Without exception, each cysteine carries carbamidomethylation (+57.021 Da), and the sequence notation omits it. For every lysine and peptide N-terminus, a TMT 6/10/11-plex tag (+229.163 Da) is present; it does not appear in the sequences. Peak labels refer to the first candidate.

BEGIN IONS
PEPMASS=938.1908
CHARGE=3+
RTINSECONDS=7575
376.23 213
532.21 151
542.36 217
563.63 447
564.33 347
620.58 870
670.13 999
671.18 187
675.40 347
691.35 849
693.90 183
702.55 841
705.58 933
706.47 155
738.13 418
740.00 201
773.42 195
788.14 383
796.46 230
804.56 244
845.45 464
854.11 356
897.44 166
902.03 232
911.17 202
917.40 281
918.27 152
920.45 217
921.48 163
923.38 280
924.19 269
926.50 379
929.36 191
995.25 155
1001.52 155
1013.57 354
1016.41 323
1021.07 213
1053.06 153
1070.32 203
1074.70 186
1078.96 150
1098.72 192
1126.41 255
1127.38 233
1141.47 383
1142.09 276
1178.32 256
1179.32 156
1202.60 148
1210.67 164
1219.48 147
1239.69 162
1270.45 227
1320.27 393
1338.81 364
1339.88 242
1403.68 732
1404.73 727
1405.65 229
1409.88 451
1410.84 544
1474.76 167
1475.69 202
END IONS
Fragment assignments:
532.21: y4
773.42: y6
1001.52: y8
1403.68: y12
702.55: y12 2+
1474.76: y13
738.13: y13 2+
1013.57: b7
1239.69: b9
1338.81: b10
1409.88: b11
705.58: b11 2+
1141.47: b19 2+
1270.45: b21 2+
1339.88: b10 iso1
1404.73: y12 iso1
What it could be: {"INN[Deamidated]VIDNLIVAPGTFEVQIEEVR": 0.35, "IN[Deamidated]NVIDNLIVAPGTFEVQIEEVR": 0.35, "INNVIDN[Deamidated]LIVAPGTFEVQIEEVR": 0.15}
Same sequence; the site is what is uncertain.

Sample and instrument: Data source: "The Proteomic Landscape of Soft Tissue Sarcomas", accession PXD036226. The sample derives from Homo sapiens. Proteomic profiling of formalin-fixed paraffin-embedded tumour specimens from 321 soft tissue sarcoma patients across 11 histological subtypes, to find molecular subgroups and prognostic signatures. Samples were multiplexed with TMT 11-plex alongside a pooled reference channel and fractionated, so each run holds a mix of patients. Experimental condition: material: formalin-fixed paraffin-embedded tumour tissue; clinical group: soft tissue sarcoma; mixed: 10 sarcoma patient samples plus pooled reference; fraction: high-pH fraction 05. Cleavage enzyme: trypsin. The fragmentation method was CID, and the measurements were made on Orbitrap Fusion Lumos. Fragment masses are of low resolution, good to about 0.5 m/z.